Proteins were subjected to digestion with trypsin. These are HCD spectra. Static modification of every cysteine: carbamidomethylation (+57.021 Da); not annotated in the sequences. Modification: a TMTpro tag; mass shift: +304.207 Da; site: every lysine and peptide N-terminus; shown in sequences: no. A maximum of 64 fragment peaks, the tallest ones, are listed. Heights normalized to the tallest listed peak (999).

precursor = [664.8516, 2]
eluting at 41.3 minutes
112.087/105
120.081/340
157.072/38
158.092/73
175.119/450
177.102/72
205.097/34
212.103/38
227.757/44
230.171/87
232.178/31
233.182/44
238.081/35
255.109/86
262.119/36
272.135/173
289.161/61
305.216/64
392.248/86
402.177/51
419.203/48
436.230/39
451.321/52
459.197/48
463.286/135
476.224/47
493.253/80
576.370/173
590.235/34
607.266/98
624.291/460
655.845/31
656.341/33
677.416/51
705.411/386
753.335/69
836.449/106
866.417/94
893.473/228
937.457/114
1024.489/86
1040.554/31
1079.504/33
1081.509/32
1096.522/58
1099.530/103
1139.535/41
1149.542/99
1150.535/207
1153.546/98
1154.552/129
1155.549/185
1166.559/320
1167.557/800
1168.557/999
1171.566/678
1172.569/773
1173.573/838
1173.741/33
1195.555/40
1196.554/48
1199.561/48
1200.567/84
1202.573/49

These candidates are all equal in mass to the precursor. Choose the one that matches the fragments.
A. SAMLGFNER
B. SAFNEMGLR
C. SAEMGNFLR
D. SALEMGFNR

Answer: D
Matched b and y ions by option: 5 for A, 5 for B, 5 for C and 15 for D.

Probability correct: 99%
What each peak is:
- imm. R-NH3, 112.09
- imm. F, 120.08
- y1-NH3, 158.09
- y1, 175.12
- y2-NH3, 272.14
- y2, 289.16
- intact tag, 305.22
- b1, 392.25
- y3-NH3, 419.20
- y3, 436.23
- b2, 463.29
- y4-NH3, 476.22
- y4, 493.25
- b3, 576.37
- y5-NH3, 607.27
- y5, 624.29
- parent-H2O 2+, 655.85
- parent-NH3 2+, 656.34
- a4, 677.42
- b4, 705.41
- y6, 753.34
- b5, 836.45
- y7, 866.42
- b6, 893.47
- y8, 937.46
- b7, 1040.55